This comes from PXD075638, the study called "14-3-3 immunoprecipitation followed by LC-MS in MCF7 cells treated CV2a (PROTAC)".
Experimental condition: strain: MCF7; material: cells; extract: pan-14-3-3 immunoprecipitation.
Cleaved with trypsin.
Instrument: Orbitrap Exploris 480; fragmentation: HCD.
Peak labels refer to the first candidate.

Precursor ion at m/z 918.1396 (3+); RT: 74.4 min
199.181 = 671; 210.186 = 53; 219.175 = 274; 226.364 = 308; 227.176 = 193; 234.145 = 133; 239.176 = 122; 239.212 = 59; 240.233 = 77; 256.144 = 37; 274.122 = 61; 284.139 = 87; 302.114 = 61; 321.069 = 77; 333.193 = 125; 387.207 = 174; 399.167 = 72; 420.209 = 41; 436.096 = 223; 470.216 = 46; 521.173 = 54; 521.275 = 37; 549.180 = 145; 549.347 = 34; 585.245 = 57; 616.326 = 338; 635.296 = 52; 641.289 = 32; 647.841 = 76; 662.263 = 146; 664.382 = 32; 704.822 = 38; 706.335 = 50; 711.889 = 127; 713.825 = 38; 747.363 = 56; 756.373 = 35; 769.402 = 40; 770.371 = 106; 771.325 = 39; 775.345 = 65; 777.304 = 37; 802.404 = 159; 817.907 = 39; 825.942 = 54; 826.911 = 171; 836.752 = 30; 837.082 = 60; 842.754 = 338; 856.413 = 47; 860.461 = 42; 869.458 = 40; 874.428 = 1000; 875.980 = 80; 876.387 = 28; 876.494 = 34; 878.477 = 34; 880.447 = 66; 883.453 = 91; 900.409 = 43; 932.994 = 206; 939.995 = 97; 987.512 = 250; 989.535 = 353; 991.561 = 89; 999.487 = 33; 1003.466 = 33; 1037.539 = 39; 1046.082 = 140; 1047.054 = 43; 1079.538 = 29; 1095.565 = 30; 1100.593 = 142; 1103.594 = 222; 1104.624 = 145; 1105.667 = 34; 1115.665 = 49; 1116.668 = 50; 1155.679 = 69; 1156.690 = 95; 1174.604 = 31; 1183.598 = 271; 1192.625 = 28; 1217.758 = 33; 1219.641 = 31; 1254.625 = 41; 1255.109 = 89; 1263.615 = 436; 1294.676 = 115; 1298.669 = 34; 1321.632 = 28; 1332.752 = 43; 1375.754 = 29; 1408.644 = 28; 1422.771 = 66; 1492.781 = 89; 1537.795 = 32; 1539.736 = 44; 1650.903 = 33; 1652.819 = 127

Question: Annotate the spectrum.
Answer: a2 = 199.181; b2 = 227.176; y2 = 234.145; int(IC(cam)) = 274.122; int(C(cam)C(cam)) = 321.069; b3 = 387.207; y4 = 420.209; int(C(cam)C(cam)D) = 436.096; int(IC(cam)C(cam)D) = 549.180; y6 = 635.296; y12²⁺ = 647.841; b5 = 662.263; y7 = 706.335; y13²⁺ = 711.889; y14²⁺ = 769.402; b6 = 775.345; b13-H2O²⁺ = 817.907; y15²⁺ = 825.942; b13²⁺ = 826.911; y22³⁺ = 842.754; y9-H2O = 856.413; y9 = 874.428; y23³⁺ = 880.447; b14²⁺ = 883.453; y17²⁺ = 932.994; b15²⁺ = 939.995; y10 = 987.512; y18²⁺ = 989.535; b8 = 1003.466; y19²⁺ = 1046.082; y11 = 1100.593; y20²⁺ = 1103.594; y21-H2O²⁺ = 1174.604; y21²⁺ = 1183.598; y22-H2O²⁺ = 1254.625; y22-NH3²⁺ = 1255.109; y22²⁺ = 1263.615; y12 = 1294.676; y13 = 1422.771; y14 = 1537.795; b13 = 1652.819

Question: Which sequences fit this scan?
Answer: LIC(cam)C(cam)DILDVLDKH(cam)LIPAANTGESK [90%]